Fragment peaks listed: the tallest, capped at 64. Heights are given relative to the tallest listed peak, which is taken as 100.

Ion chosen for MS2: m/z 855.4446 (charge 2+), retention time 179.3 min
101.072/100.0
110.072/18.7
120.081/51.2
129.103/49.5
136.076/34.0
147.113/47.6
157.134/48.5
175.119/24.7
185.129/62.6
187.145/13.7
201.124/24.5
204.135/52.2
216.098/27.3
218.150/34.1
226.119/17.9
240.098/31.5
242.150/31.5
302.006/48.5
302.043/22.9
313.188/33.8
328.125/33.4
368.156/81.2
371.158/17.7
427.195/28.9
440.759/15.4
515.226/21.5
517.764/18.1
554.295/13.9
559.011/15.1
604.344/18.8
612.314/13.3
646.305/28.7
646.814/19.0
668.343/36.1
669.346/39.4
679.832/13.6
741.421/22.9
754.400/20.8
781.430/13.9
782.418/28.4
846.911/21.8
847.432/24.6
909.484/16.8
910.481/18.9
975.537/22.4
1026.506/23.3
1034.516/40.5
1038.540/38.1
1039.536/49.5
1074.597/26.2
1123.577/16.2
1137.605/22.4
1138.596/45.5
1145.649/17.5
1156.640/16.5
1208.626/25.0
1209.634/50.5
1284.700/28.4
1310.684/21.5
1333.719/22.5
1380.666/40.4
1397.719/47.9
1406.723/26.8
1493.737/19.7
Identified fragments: immonium Q at 101.072, immonium F at 120.081, y1-H2O at 129.103, y1 at 147.113, a2 at 157.134, b2 at 185.129, y2 at 204.135, b3 at 313.188, b6-H2O at 554.295, y6-CH4SO at 604.344, y6 at 668.343, y7 at 781.430, b8-H2O at 782.418, y8 at 910.481, y10 at 1138.596, y11 at 1209.634, y12 at 1310.684, y13-NH3 at 1380.666, y13 at 1397.719
Ranked matches:
#1 ALQSTAVEQ[Deamidated]IGM[Oxidation]FLGK: 0.40
Precursor neutral mass: 1708.875 Da

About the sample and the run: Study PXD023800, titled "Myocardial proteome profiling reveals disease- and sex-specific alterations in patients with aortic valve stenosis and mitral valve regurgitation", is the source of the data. The sample material stems from Homo sapiens. Sample details: run type: pooled QC; method: Q Exactive HF-X, label-free data-dependent acquisition, unfractionated. Digestion was done with trypsin. Fragmented using HCD.